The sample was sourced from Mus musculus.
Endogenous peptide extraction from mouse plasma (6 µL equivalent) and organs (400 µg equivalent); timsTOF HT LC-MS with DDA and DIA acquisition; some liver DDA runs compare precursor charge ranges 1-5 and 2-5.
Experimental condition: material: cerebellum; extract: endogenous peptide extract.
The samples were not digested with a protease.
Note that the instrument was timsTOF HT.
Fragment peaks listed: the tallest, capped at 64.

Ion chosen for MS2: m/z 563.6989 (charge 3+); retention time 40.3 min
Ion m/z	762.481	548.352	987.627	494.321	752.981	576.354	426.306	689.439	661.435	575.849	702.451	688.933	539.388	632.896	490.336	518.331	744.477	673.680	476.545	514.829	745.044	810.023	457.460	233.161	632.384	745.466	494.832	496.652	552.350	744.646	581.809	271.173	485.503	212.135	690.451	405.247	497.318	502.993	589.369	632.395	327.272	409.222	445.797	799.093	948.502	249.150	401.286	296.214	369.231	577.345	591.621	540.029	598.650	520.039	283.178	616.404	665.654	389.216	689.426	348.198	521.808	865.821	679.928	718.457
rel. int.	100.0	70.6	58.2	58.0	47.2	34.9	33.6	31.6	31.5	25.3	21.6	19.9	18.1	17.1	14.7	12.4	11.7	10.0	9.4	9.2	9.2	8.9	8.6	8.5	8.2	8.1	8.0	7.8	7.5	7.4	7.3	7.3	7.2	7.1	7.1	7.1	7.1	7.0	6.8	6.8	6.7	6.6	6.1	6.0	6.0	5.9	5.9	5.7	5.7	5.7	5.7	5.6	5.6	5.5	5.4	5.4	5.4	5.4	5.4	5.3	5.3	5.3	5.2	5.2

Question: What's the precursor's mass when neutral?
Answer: 1688.075 Da, found by subtracting 1.00728 from the m/z and multiplying the difference by 3.

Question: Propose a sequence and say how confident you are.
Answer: ALKILYPKTLFLLR
Certainty: 99%
Lower-ranked matches: -

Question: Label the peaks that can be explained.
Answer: y(3)+ (401.286); y(4)+ (548.352); y(5)+ (661.435); y(6)+ (762.481); y(7)++ (445.797); y(8)+ (987.627); y(8)++ (494.321); y(9)++ (575.849); y(10)++ (632.395); y(11)++ (688.933); y(12)++ (752.981); b(4)+ (426.306); b(5)+ (539.388); b(6)+ (702.451); b(9)++ (514.829); y(2)-NH3+ (271.173); y(6)-H2O+ (744.477); y(6)-NH3+ (745.466); y(11)-H2O++ (679.928); internal YPK (389.216); internal KILY (518.331); y(9)++ iso1 (576.354); y(11)++ iso1 (689.439)